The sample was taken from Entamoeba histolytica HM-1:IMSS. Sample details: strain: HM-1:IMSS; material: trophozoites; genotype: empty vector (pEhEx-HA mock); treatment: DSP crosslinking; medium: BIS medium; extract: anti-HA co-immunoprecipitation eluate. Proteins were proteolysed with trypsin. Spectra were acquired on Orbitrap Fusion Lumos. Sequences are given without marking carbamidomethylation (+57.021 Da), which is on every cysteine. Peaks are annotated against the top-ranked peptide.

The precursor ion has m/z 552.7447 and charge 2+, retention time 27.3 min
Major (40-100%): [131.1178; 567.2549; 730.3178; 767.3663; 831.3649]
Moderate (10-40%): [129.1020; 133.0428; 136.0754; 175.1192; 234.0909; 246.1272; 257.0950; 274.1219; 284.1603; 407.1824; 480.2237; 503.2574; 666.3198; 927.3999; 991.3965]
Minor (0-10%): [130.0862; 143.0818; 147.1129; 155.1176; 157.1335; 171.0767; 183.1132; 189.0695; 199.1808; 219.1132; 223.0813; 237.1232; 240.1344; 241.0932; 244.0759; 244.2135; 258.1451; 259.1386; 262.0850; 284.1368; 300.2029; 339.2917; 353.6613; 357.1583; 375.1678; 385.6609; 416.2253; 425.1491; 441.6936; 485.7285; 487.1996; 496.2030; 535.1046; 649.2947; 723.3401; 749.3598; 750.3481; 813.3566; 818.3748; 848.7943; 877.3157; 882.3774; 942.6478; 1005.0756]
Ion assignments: 175.1192 -> y1 +R, 480.2237 -> y4 +GM[+15.9949]T, 567.2549 -> y5 +S, 730.3178 -> y6 +Y, 831.3649 -> y7 +T, 991.3965 -> y8 +C, 496.2030 -> y8^2, 274.1219 -> b2 +IC, 375.1678 -> b3 +T, 259.1386 -> y2-17, 416.2253 -> y4-64, 503.2574 -> y5-64, 666.3198 -> y6-64, 767.3663 -> y7-64, 813.3566 -> y7-18, 407.1824 -> y7-18^2, 927.3999 -> y8-64, 487.1996 -> y8-18^2, 357.1583 -> b3-18, 246.1272 -> a2, 234.0909 -> int CT-28, 244.0759 -> int CT-18, 262.0850 -> int CT, 425.1491 -> int CTY, 133.0428 -> C(cam) immonium, 136.0754 -> Y immonium
Sequence: ICTYSGM[+15.9949]TR [0.99]
Modifications: oxidation on M7; Intensity explained: 70%; Bonds covered: 6 of 8; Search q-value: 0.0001; From protein: Uncharacterized protein (EHI_020350, C4M7U7); Residues: 85-93; Organism: Entamoeba histolytica; Neutral mass: 1103.475 Da; Order taken from the database: G6-T8